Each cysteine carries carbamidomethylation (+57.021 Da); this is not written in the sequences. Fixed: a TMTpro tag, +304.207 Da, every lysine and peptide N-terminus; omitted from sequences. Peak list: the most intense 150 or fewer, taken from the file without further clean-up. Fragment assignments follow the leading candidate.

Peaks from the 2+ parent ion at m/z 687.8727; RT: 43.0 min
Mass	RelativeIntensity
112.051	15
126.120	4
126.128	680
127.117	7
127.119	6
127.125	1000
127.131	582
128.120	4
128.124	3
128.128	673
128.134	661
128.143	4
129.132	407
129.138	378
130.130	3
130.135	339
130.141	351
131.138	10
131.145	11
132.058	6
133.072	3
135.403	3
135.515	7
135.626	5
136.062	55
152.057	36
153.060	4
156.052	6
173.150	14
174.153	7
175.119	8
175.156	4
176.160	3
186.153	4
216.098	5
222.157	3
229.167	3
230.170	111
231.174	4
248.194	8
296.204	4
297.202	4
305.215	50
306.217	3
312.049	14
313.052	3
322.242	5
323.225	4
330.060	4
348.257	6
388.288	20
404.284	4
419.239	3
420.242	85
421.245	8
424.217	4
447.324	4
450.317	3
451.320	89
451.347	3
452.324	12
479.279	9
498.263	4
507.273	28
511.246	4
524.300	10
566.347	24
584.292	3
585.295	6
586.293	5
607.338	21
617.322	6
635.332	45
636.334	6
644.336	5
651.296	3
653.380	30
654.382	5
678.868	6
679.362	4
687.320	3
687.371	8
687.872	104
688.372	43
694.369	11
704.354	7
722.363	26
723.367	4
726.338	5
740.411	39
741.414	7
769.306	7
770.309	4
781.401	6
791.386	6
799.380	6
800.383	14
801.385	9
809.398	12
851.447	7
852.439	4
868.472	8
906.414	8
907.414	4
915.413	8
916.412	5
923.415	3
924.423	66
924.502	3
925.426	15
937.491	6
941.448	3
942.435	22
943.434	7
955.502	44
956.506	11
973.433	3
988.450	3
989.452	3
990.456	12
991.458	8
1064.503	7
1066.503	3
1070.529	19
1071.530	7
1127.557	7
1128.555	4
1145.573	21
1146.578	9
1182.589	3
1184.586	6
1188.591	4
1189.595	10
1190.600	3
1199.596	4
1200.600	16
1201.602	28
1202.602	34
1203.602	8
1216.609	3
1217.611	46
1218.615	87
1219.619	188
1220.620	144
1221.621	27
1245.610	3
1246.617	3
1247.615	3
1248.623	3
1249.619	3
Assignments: 451.32: y1+; 566.35: y2+; 653.38: y3+; 740.41: y4+; 868.47: y5+; 955.50: y6+; 420.24: b1+; 507.27: b2+; 635.33: b3+; 722.36: b4+; 809.40: b5+; 924.42: b6+; 851.45: y5-NH3+; 937.49: y6-H2O+; 617.32: b3-H2O+; 704.35: b4-H2O+; 791.39: b5-H2O+; 906.41: b6-H2O+; 479.28: a2+; 607.34: a3+; 694.37: a4+; 781.40: a5+; 678.87: parent-H2O++; 687.87: parent++; 305.22: whole tag; 126.12: tag reporter; 126.13: tag reporter; 127.12: tag reporter; 127.13: tag reporter; 127.13: tag reporter; 128.12: tag reporter; 128.13: tag reporter; 128.13: tag reporter; 128.14: tag reporter; 129.13: tag reporter; 129.14: tag reporter; 130.13: tag reporter; 130.14: tag reporter; 130.14: tag reporter; 131.14: tag reporter; 131.15: tag reporter; 306.22: whole tag iso1; 421.25: b1+ iso1; 452.32: y1+ iso1; 636.33: b3+ iso1; 654.38: y3+ iso1; 688.37: parent++ iso1; 723.37: b4+ iso1; 741.41: y4+ iso1; 907.41: b6-H2O+ iso1; 925.43: b6+ iso1; 956.51: y6+ iso1
Possible peptides:
1. DSQSSDK - 99%
Modifications: only the fixed ones; Chemical formula: C44[13C]14H97N11[15N]4O22; Theoretical neutral mass: 1373.7284 Da; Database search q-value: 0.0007; Protein's organism: Homo sapiens; Neutral mass: 1373.731 Da

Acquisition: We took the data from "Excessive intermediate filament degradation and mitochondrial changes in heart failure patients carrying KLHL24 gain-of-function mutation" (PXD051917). Taxonomy: Homo sapiens. Proteolytic enzyme: trypsin. Spectra from Orbitrap Exploris 480, fragmentation method HCD.